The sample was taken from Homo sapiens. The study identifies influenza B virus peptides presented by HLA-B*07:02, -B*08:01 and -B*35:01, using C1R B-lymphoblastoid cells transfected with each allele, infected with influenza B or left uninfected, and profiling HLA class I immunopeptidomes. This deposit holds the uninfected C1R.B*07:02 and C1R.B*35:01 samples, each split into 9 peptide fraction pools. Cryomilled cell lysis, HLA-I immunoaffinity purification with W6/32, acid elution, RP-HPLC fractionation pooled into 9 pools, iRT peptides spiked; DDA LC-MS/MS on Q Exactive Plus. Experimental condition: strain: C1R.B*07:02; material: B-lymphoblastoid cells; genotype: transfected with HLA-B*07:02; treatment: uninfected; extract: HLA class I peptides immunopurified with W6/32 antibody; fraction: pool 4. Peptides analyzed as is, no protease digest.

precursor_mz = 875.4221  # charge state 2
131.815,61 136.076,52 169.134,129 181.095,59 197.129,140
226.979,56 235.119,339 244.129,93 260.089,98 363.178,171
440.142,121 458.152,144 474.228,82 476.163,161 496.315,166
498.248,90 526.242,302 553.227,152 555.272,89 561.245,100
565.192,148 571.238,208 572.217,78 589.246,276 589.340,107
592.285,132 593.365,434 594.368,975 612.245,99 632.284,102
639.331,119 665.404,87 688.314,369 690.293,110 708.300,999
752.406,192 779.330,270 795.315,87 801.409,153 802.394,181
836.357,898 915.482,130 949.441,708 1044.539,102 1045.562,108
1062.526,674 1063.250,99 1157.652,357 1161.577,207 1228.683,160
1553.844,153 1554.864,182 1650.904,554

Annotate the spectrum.
708.300	y5
779.330	y6
836.357	y7
949.441	y8
1062.526	y9
260.089	b3
476.163	b5
589.246	b6
688.314	b7
801.409	b8
690.293	y5-H2O
458.152	b5-H2O
571.238	b6-H2O
235.119	int(PH)
363.178	int(GAPH)
561.245	int(PHYY)
136.076	immonium Y

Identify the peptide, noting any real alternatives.
#1 DGSTDLVLIGAPHYYE, high